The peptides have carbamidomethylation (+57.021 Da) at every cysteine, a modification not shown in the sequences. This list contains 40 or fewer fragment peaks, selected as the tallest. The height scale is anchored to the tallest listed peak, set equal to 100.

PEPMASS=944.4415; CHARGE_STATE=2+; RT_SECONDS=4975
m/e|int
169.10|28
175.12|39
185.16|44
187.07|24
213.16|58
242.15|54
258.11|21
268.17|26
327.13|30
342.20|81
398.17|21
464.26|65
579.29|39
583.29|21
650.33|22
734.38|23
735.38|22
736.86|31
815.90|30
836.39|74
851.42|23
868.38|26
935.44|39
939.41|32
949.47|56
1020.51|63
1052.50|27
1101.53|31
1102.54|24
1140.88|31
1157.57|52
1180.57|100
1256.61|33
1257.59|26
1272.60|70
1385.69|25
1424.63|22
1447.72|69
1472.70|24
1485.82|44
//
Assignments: 175.12 y1 +R, 464.26 y4 +AAF, 579.29 y5 +D, 650.33 y6 +A, 836.39 y8 +GE, 949.47 y9 +L, 1020.51 y10 +A, 1157.57 y11 +H, 1272.60 y12 +D, 1385.69 y13 +I, 1472.70 y14 +S, 736.86 y14 2+, 815.90 y16 2+ +SA, 851.42 y17 2+ +A, 187.07 b2 +DA, 258.11 b3 +A, 868.38 b9, 939.41 b10 +A, 1052.50 b11 +L, 1424.63 b15, 327.13 b4-H2O, 398.17 b5-H2O, 935.44 precursor-H2O 2+, 242.15 int(ALG)
Call: DAASASIDHALGEADAAFR
Probability: 99%
Chemical formula: C79H122N24O30 | Calculated monoisotopic mass: 1886.8759 Da | Precursor mass error: -3.9 ppm | Bonds covered: 13 of 18 | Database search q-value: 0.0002 | Protein: Uncharacterized protein (EHO51_17780, A0A3G8M8U9) | Residues: 128-146

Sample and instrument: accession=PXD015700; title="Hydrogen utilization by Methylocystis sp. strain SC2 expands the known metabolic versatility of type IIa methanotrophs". The specimen is from Methylocystis hydrogenophila. Recorded for this sample: strain: SC2; material: cells. Digest: trypsin. MS used: Q Exactive.